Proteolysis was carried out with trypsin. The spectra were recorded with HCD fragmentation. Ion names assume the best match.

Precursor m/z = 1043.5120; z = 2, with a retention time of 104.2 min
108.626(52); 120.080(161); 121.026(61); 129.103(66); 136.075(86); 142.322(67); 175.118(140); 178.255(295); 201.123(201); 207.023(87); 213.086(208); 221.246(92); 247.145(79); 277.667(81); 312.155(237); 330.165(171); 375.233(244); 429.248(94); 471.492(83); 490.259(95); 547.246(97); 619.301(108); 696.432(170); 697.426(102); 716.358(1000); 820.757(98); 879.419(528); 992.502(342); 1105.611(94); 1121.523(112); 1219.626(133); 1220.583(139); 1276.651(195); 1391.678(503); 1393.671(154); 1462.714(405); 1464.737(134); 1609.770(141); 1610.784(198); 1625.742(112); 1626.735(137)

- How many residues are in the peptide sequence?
  18 amino acid residues.

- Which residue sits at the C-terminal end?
  Arginine, symbol R.

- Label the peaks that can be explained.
  - 175.118: y1+
- 375.233: y3+
- 490.259: y4+
- 619.301: y5+
- 716.358: y6+
- 879.419: y7+
- 992.502: y8+
- 1219.626: y10+
- 1276.651: y11+
- 1391.678: y12+
- 1462.714: y13+
- 1609.770: y14+
- 330.165: b3+
- 213.086: b2-H2O+
- 312.155: b3-H2O+
- 201.123: int TV
- 247.145: int VF
- 120.080: Imm-F
- 136.075: Imm-Y
- 1610.784: y14+ isotope

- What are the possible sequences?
  ETVFFAN[+0.9840]GNILYPEDISR - 99%

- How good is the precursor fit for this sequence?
  Referenced to the computed m/z of 1043.5100, the error is +1.9 ppm.

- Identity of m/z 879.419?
  At m/z 879.419 the ion is y7+, which denotes the last 7 residues (YPEDISR), charge 1+.

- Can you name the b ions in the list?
  b3.

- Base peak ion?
  The peak at m/z 716.358 belongs to y6+, i.e. the last 6 residues (PEDISR), charge 1+.